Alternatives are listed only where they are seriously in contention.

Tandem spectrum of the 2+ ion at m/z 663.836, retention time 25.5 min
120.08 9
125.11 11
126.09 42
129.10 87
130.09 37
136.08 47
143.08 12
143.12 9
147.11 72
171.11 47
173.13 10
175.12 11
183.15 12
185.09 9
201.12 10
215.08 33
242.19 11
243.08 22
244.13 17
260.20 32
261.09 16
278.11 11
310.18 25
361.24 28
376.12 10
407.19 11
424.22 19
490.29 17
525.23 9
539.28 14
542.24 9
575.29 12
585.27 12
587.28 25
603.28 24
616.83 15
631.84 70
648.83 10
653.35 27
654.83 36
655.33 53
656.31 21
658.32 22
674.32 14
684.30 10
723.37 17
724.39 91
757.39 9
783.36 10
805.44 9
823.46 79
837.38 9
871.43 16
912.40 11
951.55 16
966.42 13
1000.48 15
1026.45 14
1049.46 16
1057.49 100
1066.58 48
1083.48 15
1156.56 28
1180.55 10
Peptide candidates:
1. (+26.02)-SM(+15.99)DKVAYETLK - 0.90
Modifications: an acetaldehyde adduct on the N-terminus and oxidation on M2 | Calculated mass: 1325.6537 Da | Intensity explained: 64% | Bond coverage: 9 of 10 | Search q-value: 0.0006 | Neutral mass: 1325.657 Da | Stretches of unproven order: S1-M2
Annotation:
129.10  y1-18
130.09  y1-17
136.08  imm. Y
143.12  int VA-28
147.11  y1
171.11  int VA
242.19  y2-18
243.08  b2-18
244.13  int DK
260.20  y2
261.09  b2
361.24  y3
376.12  b3
490.29  y4
525.23  b9-18^2
539.28  b5-64
575.29  a5
585.27  b5-18
603.28  b5
631.84  p-64^2
653.35  y5
654.83  p-18^2
655.33  p-18^2 isotope
674.32  b6
724.39  y6
805.44  y7-18
823.46  y7
837.38  b7
951.55  y8
966.42  b8
1049.46  b9-18
1066.58  y9
1180.55  b10

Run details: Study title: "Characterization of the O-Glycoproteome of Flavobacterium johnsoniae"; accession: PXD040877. Sample species: Flavobacterium johnsoniae UW101. Sample conditions: strain: UW101; extract: SDS-PAGE gel bands, trypsin digest. Digestion protease: trypsin. The measurements were made on Orbitrap Fusion Lumos.